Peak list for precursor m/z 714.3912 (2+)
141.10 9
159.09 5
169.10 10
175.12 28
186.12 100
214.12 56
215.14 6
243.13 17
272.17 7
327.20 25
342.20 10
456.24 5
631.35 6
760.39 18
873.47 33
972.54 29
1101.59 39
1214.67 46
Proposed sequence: NVLEVIEDLIDR
Confidence: confident
Calculated mass: 1426.7668 Da
Error: +0.8 ppm
Explained intensity: 93%
Bonds covered: 7 of 11
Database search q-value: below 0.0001
Observed mass: 1426.768 Da
Matched peaks: 175.12 -> y1 | 631.35 -> y5 | 760.39 -> y6 | 873.47 -> y7 | 972.54 -> y8 | 1101.59 -> y9 | 1214.67 -> y10 | 214.12 -> b2 | 327.20 -> b3 | 456.24 -> b4 | 186.12 -> a2 | 215.14 -> internal LE-CO | 243.13 -> internal LE | 342.20 -> internal VLE

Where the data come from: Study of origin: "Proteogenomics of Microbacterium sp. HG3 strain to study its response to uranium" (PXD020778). Species of origin: Microbacterium sp. Conditions of this sample: strain: HG3. Proteins were cut into peptides with trypsin. Acquisition was done on Q Exactive HF.